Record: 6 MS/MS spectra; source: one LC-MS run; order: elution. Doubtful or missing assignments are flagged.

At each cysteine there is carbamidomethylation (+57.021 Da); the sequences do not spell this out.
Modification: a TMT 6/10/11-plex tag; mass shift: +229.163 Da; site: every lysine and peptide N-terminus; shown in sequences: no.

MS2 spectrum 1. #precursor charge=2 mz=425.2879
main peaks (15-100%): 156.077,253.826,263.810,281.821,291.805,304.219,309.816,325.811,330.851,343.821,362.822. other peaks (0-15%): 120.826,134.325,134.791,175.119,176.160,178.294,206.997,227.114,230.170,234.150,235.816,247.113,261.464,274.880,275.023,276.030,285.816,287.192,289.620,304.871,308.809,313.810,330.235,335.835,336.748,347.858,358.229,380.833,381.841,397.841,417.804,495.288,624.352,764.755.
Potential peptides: unassigned

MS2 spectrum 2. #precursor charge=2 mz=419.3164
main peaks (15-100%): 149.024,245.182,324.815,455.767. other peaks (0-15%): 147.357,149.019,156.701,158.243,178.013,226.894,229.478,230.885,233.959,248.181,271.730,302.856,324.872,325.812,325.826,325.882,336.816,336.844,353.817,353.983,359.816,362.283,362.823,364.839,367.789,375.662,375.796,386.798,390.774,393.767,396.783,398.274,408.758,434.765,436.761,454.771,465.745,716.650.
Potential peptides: none found

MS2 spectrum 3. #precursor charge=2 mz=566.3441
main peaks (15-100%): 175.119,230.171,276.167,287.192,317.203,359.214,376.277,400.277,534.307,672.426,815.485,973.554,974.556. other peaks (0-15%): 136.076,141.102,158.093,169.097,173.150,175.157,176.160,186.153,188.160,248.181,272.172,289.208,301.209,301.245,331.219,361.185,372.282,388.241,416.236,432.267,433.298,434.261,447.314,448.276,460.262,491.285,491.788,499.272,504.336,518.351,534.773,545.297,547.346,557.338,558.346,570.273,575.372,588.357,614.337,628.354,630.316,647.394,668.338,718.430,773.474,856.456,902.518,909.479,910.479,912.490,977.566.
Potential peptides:
1. ETPAAGK (strong)
Fragment annotation: 230.17 = cleaved tag, 331.22 = a1, 359.21 = b1, 376.28 = y1, 432.27 = a2, 433.30 = y2, 460.26 = b2, 504.34 = y3, 557.34 = p-H2O++, 558.35 = y4-NH3, 575.37 = y4, 628.35 = b4, 672.43 = y5, 773.47 = y6

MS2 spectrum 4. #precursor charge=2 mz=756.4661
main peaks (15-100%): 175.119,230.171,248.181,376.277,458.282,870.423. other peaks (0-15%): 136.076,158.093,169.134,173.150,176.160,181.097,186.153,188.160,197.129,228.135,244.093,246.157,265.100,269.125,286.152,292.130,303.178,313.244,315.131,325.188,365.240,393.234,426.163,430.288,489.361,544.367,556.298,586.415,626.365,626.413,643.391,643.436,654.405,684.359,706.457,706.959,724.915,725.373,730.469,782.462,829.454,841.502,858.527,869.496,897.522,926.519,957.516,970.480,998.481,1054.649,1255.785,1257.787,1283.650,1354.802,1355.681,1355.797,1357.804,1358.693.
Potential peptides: unidentified
Several fragments fit a peptide of similar m/z: YYQADQLVQR (2+, m/z 756.91): 175.12 = y1, 303.18 = y2, 556.30 = b2, 643.39 = y5, 684.36 = b3, 829.45 = y7, 870.42 = b5, 957.52 = y8, 998.48 = b6

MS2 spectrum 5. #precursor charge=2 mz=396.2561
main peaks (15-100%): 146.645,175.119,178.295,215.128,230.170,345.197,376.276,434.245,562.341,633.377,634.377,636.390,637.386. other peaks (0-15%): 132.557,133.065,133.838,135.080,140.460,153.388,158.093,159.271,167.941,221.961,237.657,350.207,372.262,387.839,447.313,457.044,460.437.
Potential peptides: no peptide assigned

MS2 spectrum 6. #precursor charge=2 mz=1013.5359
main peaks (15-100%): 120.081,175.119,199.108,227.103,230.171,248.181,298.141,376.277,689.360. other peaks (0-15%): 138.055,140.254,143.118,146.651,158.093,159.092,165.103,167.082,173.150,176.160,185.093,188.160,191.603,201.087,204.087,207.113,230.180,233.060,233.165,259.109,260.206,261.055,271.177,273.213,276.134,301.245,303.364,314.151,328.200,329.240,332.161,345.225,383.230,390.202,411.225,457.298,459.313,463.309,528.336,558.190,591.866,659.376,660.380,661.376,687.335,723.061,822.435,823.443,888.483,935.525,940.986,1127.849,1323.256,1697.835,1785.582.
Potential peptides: unknown

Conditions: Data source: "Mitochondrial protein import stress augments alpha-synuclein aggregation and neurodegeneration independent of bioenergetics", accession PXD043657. Origin (species): Mus musculus. Experimental condition: material: spinal cord, Triton X-100 insoluble fraction; extract: 0.5% Triton X-100 insoluble fraction. Enzyme used for proteolysis: trypsin. For these measurements the instrument was Orbitrap Fusion Lumos.